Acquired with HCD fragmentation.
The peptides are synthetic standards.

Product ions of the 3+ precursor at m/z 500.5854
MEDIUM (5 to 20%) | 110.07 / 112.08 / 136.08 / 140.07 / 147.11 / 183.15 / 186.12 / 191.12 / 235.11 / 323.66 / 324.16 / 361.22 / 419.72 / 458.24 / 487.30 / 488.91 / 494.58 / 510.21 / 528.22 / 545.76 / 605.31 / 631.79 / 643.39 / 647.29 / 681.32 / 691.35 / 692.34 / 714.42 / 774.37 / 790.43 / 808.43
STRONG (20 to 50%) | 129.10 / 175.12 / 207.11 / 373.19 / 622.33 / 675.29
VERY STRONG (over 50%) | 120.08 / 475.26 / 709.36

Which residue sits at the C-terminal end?
Arginine, i.e. R.

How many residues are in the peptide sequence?
Number of residues: 13.

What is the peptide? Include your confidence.
QC[Carbamidomethyl]GKAFVSFNSVR
Match confidence: 0.99

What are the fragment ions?
immonium F 120.08, y1 175.12, internal GK 186.12, internal SF-CO 207.11, internal SF 235.11, y3 361.22, y4-NH3 458.24, y4 475.26, p-H2O^3 494.58, b5-NH3 528.22, y5-NH3 605.31, y5 622.33, b6-NH3 675.29, y6-H2O 691.35, y6-NH3 692.34, y6 709.36, y7 808.43